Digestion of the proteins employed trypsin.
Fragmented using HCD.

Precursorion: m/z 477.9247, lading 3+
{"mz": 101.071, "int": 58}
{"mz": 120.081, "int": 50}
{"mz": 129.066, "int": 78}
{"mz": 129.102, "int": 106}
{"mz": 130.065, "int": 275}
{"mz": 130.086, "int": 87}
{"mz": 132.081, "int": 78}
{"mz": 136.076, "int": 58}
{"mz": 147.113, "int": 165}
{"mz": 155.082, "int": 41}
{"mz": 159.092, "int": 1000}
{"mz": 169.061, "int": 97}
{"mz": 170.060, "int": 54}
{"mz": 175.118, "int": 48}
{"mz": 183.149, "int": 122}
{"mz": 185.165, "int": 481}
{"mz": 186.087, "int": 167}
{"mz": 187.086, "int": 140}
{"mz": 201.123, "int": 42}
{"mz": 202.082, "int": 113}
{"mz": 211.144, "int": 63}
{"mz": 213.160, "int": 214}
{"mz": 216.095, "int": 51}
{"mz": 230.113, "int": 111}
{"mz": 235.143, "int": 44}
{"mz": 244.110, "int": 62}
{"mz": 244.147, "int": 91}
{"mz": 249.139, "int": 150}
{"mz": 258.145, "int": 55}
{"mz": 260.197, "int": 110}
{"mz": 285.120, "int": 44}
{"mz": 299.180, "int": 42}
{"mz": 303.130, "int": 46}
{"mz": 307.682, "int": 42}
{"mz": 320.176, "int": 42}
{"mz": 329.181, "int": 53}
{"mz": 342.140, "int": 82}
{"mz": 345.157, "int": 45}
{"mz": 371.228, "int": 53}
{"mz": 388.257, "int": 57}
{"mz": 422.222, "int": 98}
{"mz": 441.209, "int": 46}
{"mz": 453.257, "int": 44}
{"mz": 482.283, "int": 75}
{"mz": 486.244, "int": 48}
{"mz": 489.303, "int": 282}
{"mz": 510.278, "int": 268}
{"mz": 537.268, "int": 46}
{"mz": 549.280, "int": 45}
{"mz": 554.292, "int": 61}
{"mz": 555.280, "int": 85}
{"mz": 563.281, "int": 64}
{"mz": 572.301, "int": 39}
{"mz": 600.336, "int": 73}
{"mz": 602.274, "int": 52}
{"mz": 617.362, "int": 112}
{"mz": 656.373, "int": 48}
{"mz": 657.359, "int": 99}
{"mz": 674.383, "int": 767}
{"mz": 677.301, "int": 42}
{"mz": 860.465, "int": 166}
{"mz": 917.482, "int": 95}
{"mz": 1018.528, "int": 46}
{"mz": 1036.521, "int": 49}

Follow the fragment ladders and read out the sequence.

Taking the precursor at m/z 477.9247 with its charge of 3+, we get a neutral mass of 1430.752 Da.

Reading the y ions from the C-terminus, with water plus a proton (19.018) as the start:
y1 147.113: +128.095 = K
y2 260.197: +113.084 = L/I
y3 388.257: +128.060 = Q
y4 489.303: +101.046 = T
y5 617.362: +128.059 = Q
y6 674.383: +57.021 = G
y7 860.465: +186.082 = W
y8 917.482: +57.017 = G
y9 1018.528: +101.046 = T
Difference between MH+ and the last y ion: 413.23 = residues left unassigned

b ions read from the N-terminal end; the starting point is a proton (1.007):
b2 213.160: +212.153 = a gap (could be L/I + V, in either order)
b? 572.301: +359.141 = residues left unassigned

Across the two ladders, b 213.160 to the complement of y 1018.528: 201.08 = a gap (could be N + S, in either order)

That gives <212.153><201.08>TGWGQTQLK; these steps do not settle the rest. L = Leu or Ile.

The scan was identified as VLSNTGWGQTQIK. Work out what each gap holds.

212.153 Da is VL, whose residues add up to 212.152.
201.08 Da is SN, whose residues add up to 201.075.
The peptide's calculated mass is 1430.752 Da.

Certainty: almost certain, 99%
Ion assignments:
  101.07 immonium Q
  129.10 y1-H2O
  130.09 y1-NH3
  147.11 y1
  159.09 immonium W
  185.17 a2
  186.09 internal GQ
  201.12 internal LS
  202.08 internal SN
  213.16 b2
  216.10 internal NT
  230.11 internal QT
  244.11 internal GW
  260.20 y2
  285.12 internal SNT-H2O
  303.13 internal SNT
  329.18 y6-NH3^2+
  345.16 internal TGW
  371.23 y3-NH3
  388.26 y3
  422.22 y7-NH3^2+
  489.30 y4
  554.29 b6-H2O
  555.28 b6-NH3
  572.30 b6
  600.34 y5-NH3
  617.36 y5
  656.37 y6-H2O
  657.36 y6-NH3
  674.38 y6
  860.47 y7
  917.48 y8
  1018.53 y9